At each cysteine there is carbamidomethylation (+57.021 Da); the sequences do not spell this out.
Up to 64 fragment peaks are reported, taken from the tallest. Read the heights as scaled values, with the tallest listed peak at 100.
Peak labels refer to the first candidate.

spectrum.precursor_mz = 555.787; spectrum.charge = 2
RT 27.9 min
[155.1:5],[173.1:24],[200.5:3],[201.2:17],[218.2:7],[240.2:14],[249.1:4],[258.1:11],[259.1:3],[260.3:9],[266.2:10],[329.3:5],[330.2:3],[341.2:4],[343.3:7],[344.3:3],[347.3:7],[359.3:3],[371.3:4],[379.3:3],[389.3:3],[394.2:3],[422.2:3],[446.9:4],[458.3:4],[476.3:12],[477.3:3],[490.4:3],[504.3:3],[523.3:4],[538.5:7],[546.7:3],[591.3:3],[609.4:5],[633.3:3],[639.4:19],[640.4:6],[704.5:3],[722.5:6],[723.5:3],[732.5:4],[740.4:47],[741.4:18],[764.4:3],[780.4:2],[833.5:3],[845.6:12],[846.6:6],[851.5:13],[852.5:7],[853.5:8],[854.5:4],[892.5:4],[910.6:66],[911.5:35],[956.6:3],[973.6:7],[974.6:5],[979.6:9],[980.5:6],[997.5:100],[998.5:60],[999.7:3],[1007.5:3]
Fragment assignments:
ion	m/z
a2	173.1
b2	201.2
y2	218.2
b3-H2O	240.2
b3	258.1
y3-H2O	329.3
a4	343.3
y3	347.3
b4	371.3
y4-H2O	458.3
y4	476.3
y4 isotope	477.3
y5	639.4
y5 isotope	640.4
y6-H2O	722.5
y6-H2O isotope	723.5
y6	740.4
y6 isotope	741.4
b7	764.4
y7	853.5
y7 isotope	854.5
y8-H2O	892.5
y8	910.6
y8 isotope	911.5
y9-H2O	979.6
y9	997.5
y9 isotope	998.5
Candidate: ISGLTYEEAK - confident
Elemental formula: C49H79N11O18
Monoisotopic mass: 1109.5605 Da
Intensity explained: 75%
Backbone bonds with an ion: 8 of 9
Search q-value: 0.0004
Order not fixed by the main ion series: A9-K10

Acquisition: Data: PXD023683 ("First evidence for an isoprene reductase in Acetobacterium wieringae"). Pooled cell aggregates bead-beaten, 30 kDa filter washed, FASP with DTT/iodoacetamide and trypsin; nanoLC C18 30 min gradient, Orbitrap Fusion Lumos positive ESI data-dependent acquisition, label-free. The sample: organism: enrichment culture (Acetobacterium wieringae and Comamonas sp.); material: cells; medium: H2/bicarbonate minimal medium; treatment: isoprene; time: 10 days. The protease here was trypsin. MS2 spectra: HCD, acquired on Orbitrap Fusion Lumos. Fragments were measured at unit resolution, so match them within 0.5 m/z.